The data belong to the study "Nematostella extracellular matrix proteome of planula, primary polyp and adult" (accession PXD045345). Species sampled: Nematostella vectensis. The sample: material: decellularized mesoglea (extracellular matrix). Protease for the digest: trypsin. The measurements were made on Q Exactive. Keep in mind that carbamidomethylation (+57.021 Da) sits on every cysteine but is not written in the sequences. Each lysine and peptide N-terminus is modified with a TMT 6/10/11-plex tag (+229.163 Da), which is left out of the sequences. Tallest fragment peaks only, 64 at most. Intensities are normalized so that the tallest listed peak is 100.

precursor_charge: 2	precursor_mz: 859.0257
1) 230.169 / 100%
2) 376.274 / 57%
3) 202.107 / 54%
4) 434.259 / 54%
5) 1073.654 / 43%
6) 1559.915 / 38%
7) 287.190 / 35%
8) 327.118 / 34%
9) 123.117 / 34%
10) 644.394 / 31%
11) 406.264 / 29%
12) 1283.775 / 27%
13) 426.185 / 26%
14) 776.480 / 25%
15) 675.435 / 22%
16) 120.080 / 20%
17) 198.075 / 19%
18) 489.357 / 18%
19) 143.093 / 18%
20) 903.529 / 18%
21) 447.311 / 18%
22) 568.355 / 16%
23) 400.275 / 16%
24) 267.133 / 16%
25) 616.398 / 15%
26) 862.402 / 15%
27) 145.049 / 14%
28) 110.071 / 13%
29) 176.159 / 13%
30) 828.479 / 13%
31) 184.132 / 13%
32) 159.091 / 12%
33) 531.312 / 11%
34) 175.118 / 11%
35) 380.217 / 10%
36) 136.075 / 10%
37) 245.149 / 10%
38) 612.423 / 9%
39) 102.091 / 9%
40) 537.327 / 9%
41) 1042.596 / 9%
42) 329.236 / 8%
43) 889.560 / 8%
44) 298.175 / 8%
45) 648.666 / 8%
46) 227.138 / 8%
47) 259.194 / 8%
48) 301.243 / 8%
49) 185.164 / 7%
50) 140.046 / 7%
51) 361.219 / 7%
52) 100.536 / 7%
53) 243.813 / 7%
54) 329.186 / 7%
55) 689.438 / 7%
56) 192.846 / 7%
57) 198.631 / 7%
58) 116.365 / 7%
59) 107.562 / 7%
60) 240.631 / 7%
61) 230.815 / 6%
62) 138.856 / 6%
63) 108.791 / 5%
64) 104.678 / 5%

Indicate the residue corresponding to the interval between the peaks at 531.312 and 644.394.
The spacing comes out at 113.082. That corresponds to leucine or isoleucine (L/I), residue mass 113.084.

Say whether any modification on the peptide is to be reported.
No modification to report.

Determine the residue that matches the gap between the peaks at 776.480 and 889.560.
A residue mass of 113.084, that of leucine or isoleucine (L/I), matches the observed gap of 113.080.

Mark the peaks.
imm(F) 120.080
imm(W) 159.091
whole tag 230.169
a1+ 259.194
b1+ 287.190
internal LPS 298.175
y1+ 376.274
a2+ 406.264
b2+ 434.259
y2+ 489.357
b3+ 531.312
y7++ 537.327
a4+ 616.398
b4+ 644.394
y3+ 675.435
y4+ 776.480
b6+ 828.479
y5+ 889.560
b8+ 1042.596
y7+ 1073.654
y9+ 1283.775

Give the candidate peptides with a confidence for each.
1. GFPLPSITWLK: almost certain, 99%

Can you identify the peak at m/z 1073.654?
The peak at m/z 1073.654 belongs to y7+, i.e. the last 7 residues (PSITWLK), charge 1+.

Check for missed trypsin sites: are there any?
No missed cleavages.

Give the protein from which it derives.
Ig-like domain-containing protein (NEMVEDRAFT_v1g4493, A7TCD9), residues 288 to 298; number of other genes with the same peptide: 1.

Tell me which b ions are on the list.
b1, b2, b3, b4, b6 and b8.